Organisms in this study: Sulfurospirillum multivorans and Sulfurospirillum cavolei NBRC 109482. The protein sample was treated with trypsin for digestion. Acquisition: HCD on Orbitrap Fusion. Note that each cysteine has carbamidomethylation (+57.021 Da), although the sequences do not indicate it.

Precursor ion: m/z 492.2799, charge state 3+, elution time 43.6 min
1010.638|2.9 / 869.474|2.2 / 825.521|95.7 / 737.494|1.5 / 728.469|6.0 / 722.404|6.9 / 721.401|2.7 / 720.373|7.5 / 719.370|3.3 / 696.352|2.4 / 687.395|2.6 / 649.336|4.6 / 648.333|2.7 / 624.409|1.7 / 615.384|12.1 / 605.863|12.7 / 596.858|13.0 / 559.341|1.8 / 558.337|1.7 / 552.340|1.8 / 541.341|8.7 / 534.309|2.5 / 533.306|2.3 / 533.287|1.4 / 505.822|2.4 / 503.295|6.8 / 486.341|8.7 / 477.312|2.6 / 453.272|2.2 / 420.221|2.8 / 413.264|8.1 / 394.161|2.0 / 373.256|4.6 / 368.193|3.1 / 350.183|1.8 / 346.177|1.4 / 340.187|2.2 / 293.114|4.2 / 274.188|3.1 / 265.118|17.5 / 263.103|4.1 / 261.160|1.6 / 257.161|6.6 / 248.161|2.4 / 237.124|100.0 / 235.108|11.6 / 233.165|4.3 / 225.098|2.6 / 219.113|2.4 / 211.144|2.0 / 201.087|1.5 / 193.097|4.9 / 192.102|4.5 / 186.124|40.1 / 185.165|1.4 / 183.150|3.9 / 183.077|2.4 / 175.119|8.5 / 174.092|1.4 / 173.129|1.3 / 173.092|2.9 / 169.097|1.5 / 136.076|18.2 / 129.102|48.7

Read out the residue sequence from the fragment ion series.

A neutral mass of 1473.818 Da follows from the precursor at m/z 492.2799 with charge 3+.

Start at 19.018 (water plus a proton) and follow the y series from the C-terminus:
y1 175.119: +156.101 = R
y2 274.188: +99.069 = V
y3 373.256: +99.068 = V
y4 486.341: +113.085 = L/I
y5 615.384: +129.043 = E
y6 728.469: +113.085 = L/I
y7 825.521: +97.052 = P
y9 1010.638: +185.117 = tentatively G + K, order unknown
The gap from the last y ion to the whole peptide (MH+) is 464.19, which corresponds to residues left unassigned

Reading the b ions from the N-terminus, with a proton (1.007) as the start:
b2 265.118: +264.111 = tentatively T + Y, order unknown
b3 394.161: +129.043 = E

Given the precursor mass, the b ion at 394.161 and the y ion at 1010.638 break bonds that are 71.03 apart: A

The steps fix {264.111}EA{185.117}PLELVVR, where a mass stands for residues that they leave open. Mass does not tell L from I, so L stands for either.

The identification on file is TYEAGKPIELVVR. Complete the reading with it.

Gap 264.111 -> TY (264.111)
Gap 185.117 -> GK (185.116)
The peptide's calculated mass is 1473.819 Da.

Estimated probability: 99%
Labelled peaks: 175.119 -> y1 +R, 274.188 -> y2 +V, 373.256 -> y3 +V, 486.341 -> y4 +L, 615.384 -> y5 +E, 728.469 -> y6 +I, 825.521 -> y7 +P, 413.264 -> y7^2, 477.312 -> y8^2 +K, 1010.638 -> y9 +G, 505.822 -> y9^2, 541.341 -> y10^2 +A, 605.863 -> y11^2 +E, 687.395 -> y12^2 +Y, 265.118 -> b2 +TY, 394.161 -> b3 +E, 257.161 -> y2-17, 596.858 -> y11-18^2, 237.124 -> a2, 173.092 -> int. EA-28, 183.077 -> int. EA-18, 183.150 -> int. PI-28, 186.124 -> int. GK, 201.087 -> int. EA, 211.144 -> int. PI, 293.114 -> int. YE, 340.187 -> int. PIE, 453.272 -> int. PIEL, 552.340 -> int. PIELV, 136.076 -> immonium Y